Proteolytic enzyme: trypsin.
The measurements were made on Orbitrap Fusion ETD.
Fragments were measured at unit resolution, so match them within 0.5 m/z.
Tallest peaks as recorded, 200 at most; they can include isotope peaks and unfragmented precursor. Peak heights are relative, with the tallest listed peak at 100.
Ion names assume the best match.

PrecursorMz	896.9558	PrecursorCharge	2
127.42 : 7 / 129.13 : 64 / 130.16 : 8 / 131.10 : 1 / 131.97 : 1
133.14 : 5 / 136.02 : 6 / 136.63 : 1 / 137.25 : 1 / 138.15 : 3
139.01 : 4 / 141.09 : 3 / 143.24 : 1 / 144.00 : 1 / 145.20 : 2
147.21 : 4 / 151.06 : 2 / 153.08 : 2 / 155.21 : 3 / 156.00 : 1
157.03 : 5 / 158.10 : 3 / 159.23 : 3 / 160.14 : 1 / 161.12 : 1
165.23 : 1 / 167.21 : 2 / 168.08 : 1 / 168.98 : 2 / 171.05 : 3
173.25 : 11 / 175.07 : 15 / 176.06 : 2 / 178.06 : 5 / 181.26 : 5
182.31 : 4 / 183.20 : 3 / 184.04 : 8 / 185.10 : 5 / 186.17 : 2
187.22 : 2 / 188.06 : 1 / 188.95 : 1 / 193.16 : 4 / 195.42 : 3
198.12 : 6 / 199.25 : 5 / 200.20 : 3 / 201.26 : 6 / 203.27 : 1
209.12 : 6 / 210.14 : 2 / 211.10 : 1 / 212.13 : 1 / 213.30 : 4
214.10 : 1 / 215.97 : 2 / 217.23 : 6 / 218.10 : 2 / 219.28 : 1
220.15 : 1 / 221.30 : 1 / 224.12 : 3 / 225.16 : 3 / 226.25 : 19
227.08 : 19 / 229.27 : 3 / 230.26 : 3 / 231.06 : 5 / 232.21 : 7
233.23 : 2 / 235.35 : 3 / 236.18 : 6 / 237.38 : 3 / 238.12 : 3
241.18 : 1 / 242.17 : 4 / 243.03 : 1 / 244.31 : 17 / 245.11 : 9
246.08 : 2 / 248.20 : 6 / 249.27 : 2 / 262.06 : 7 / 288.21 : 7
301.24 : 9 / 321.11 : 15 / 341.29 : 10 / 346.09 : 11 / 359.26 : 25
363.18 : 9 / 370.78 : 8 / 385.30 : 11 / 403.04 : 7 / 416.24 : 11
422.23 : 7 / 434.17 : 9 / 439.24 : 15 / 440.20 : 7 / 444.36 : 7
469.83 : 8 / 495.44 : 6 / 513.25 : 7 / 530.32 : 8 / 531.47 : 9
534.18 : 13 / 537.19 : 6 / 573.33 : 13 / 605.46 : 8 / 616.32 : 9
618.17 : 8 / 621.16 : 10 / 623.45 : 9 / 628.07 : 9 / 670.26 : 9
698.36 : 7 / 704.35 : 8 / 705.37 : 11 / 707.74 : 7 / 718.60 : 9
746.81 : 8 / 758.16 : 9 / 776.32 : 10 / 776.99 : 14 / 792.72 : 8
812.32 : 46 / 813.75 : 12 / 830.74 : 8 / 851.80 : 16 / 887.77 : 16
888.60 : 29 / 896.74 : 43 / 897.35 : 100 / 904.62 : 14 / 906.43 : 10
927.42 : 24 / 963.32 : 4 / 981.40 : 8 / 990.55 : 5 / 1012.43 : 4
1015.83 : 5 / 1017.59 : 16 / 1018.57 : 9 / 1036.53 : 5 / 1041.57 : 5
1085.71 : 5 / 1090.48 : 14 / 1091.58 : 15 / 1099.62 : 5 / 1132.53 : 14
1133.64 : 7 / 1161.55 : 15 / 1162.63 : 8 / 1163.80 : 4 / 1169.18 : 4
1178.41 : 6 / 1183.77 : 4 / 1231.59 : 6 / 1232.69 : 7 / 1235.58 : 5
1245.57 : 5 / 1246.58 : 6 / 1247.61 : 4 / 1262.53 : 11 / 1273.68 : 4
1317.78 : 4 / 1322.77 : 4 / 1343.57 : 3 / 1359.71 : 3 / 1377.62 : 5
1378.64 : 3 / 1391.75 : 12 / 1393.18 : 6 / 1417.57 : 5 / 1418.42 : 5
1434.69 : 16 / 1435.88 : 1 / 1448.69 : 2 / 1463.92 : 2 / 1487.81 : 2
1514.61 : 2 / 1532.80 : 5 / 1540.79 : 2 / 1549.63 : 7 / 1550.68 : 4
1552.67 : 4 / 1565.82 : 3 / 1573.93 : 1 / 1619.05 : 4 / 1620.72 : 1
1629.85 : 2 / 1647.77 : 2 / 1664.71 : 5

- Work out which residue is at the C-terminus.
  Residue: arginine (R).

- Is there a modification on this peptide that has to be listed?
  Yes, modified as follows: carbamidomethylation on C3 and carbamidomethylation on C4.

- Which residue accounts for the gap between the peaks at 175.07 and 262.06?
  The distance between the peaks is 86.99, which fits the residue mass of serine (S), 87.03.

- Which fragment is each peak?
    175.07 y1 +R
  262.06 y2 +S
  363.18 y3 +T
  605.46 y5 +LE
  704.35 y6 +V
  1017.59 y9 +KAN
  1132.53 y10 +D
  1231.59 y11 +V
  616.32 y11++
  1391.75 y12 +C[Carbamidomethyl]
  1664.71 y14 +LC[Carbamidomethyl]
  242.17 b2 +KL
  776.32 b6
  904.62 b7 +K
  157.03 y1-H2O
  346.09 y3-NH3
  1647.77 y14-NH3
  224.12 b2-H2O
  385.30 b3-NH3
  534.18 a4
  1273.68 a11
  1018.57 y9 isotope
  1133.64 y10 isotope

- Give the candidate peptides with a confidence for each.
  - KLC[Carbamidomethyl]C[Carbamidomethyl]VDKANVLETSR	0.99

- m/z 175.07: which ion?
  The ion at m/z 175.07 is y1, corresponding to the last residue (R), charge 1+.

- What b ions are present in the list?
  b2, b6 and b7.